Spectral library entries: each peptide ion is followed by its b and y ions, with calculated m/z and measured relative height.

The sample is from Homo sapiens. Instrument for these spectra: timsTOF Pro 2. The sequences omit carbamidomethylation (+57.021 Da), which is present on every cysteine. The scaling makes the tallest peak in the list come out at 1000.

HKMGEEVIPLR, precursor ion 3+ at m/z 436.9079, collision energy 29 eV
Ion at 266.16, int. 383 b2+; Ion at 288.20, int. 475 y2+; Ion at 356.66, int. 646 b6++
Ion at 385.26, int. 1000 y3+; Ion at 397.20, int. 340 b3+; Ion at 498.34, int. 411 y4+
Ion at 583.27, int. 440 b5+; Ion at 597.41, int. 369 y5+; Ion at 712.31, int. 149 b6+
Ion at 726.45, int. 85 y6+; Ion at 811.38, int. 305 b7+

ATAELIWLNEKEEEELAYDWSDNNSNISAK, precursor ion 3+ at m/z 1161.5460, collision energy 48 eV
Ion at 305.18, int. 446 y3+; Ion at 373.17, int. 1000 b4+; Ion at 418.27, int. 415 y4+
Ion at 486.26, int. 446 b5+; Ion at 532.31, int. 769 y5+; Ion at 599.34, int. 723 b6+
Ion at 618.29, int. 385 y11++; Ion at 785.42, int. 185 b7+; Ion at 828.91, int. 446 b14++
Ion at 847.43, int. 154 y8+; Ion at 949.97, int. 754 b16++; Ion at 962.45, int. 354 y9+
Ion at 985.49, int. 738 b17++; Ion at 1012.55, int. 308 b9+; Ion at 1049.49, int. 892 y10+
Ion at 1171.52, int. 631 y20++; Ion at 1217.58, int. 584 b20++; Ion at 1235.57, int. 431 y11+
Ion at 1269.68, int. 185 b11+; Ion at 1350.59, int. 338 y12+; Ion at 1442.65, int. 584 y24++
Ion at 1513.66, int. 769 y13+

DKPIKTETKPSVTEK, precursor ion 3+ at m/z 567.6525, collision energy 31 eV
Ion at 330.68, int. 150 y6++; Ion at 377.20, int. 356 y3+; Ion at 454.27, int. 700 b4+
Ion at 457.25, int. 363 b8++; Ion at 521.30, int. 431 b9++; Ion at 560.30, int. 144 y10++
Ion at 563.30, int. 294 y5+; Ion at 624.35, int. 1000 y11++; Ion at 660.36, int. 438 y6+
Ion at 680.89, int. 506 y12++; Ion at 729.41, int. 550 y13++; Ion at 788.45, int. 256 y7+
Ion at 812.45, int. 238 b7+; Ion at 889.50, int. 300 y8+; Ion at 1018.54, int. 375 y9+
Ion at 1041.59, int. 262 b9+; Ion at 1119.59, int. 325 y10+; Ion at 1247.68, int. 75 y11+

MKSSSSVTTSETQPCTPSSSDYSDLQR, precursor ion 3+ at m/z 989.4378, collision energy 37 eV
Ion at 416.26, int. 325 y3+; Ion at 531.29, int. 1000 y4+; Ion at 608.27, int. 419 b6+
Ion at 613.78, int. 103 b12++; Ion at 618.32, int. 214 y5+; Ion at 627.78, int. 812 y11++
Ion at 677.81, int. 94 b13++; Ion at 678.31, int. 265 y12++; Ion at 707.34, int. 222 b7+
Ion at 726.34, int. 111 b14++; Ion at 806.85, int. 556 y14++; Ion at 808.39, int. 248 b8+
Ion at 856.88, int. 556 b16++; Ion at 870.88, int. 197 y15++; Ion at 896.41, int. 205 y7+
Ion at 909.43, int. 350 b9+; Ion at 983.44, int. 598 y8+; Ion at 1029.44, int. 333 y18++
Ion at 1035.95, int. 205 b20++; Ion at 1079.96, int. 427 y19++; Ion at 1093.46, int. 598 b21++
Ion at 1125.51, int. 299 b11+; Ion at 1130.49, int. 427 y20++; Ion at 1157.51, int. 359 y10+
Ion at 1226.56, int. 675 b12+; Ion at 1254.56, int. 547 y11+; Ion at 1354.62, int. 231 b13+
Ion at 1355.61, int. 205 y12+; Ion at 1612.69, int. 256 y14+

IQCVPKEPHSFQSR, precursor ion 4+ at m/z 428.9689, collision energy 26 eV
Ion at 381.19, int. 240 y6++; Ion at 429.71, int. 264 y7++; Ion at 537.28, int. 455 y4+
Ion at 545.28, int. 99 b9++; Ion at 598.30, int. 496 b5+; Ion at 606.81, int. 207 y10++
Ion at 624.31, int. 1000 y5+; Ion at 761.37, int. 322 y6+; Ion at 858.42, int. 388 y7+
Ion at 987.46, int. 355 y8+; Ion at 1212.61, int. 174 y10+

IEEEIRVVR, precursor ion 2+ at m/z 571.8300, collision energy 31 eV
Ion at 274.19, int. 281 y2+; Ion at 372.18, int. 342 b3+; Ion at 373.26, int. 293 y3+
Ion at 529.36, int. 585 y4+; Ion at 642.44, int. 744 y5+; Ion at 770.40, int. 585 b6+
Ion at 900.53, int. 1000 y7+; Ion at 968.54, int. 451 b8+